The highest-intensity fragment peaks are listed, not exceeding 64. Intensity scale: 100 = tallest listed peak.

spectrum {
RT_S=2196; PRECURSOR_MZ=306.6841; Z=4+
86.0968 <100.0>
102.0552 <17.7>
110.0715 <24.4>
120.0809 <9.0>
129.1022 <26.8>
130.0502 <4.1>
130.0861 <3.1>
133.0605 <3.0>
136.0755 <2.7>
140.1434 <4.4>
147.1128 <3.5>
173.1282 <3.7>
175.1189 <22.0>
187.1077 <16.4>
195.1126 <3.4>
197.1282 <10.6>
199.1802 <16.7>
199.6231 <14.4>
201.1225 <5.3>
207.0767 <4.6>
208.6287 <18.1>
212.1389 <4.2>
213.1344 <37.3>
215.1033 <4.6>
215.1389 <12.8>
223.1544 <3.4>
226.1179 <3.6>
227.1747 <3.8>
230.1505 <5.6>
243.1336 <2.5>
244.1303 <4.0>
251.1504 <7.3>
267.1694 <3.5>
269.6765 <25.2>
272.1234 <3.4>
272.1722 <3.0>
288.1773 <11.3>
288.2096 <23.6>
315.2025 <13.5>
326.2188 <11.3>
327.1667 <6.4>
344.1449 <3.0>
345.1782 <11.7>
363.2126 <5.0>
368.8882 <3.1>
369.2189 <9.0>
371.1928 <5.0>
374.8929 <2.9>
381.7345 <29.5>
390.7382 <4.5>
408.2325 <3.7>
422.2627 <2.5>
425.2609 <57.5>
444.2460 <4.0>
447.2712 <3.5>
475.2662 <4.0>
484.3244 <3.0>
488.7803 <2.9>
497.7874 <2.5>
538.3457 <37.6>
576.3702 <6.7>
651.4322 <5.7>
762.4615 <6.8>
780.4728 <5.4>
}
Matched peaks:
86.0968,immonium L/I
102.0552,immonium E
110.0715,immonium H
175.1189,y1
187.1077,internal DV-CO
199.1802,internal IL-CO
212.1389,b2-H2O
213.1344,y3^2
215.1033,internal DV
215.1389,internal EI-CO
223.1544,internal LH-CO
227.1747,internal IL
230.1505,b2
243.1336,internal EI
244.1303,internal KD
251.1504,internal LH
269.6765,y4^2
326.2188,y5^2
327.1667,b3-H2O
344.1449,internal DVE
345.1782,b3
374.8929,y9^3
381.7345,y6-H2O^2
390.7382,y6^2
408.2325,y3-NH3
425.2609,y3
444.2460,b4
488.7803,y8-H2O^2
497.7874,y8^2
538.3457,y4
651.4322,y5
762.4615,y6-H2O
780.4728,y6
Suggested sequence: TKDVEILHLR
Confidence: near certain
PTMs: none
Calculated monoisotopic mass: 1222.7034 Da
Precursor error: +3.2 ppm
Matched intensity: 70%
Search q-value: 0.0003
From protein: Cytospin-A (SPECC1L, Q69YQ0)
Protein positions: 194-203
Observed mass: 1222.707 Da
Residues the ladder does not order: H8-L9

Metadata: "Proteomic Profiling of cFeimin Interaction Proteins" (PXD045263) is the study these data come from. The sample analysed here came from Homo sapiens. Sample details: strain: HSkMC; material: skeletal muscle cells; genotype: overexpression of Flag-tagged cFeimin; treatment: adenoviral infection; bait Flag-cFeimin; time: 48 h differentiation; extract: anti-Flag (DYKDDDK) agarose pull-down; fraction: gel region 75-150 kDa. The protein sample was treated with trypsin for digestion. Mass spectrometer: Orbitrap Fusion. Fragmentation method: HCD.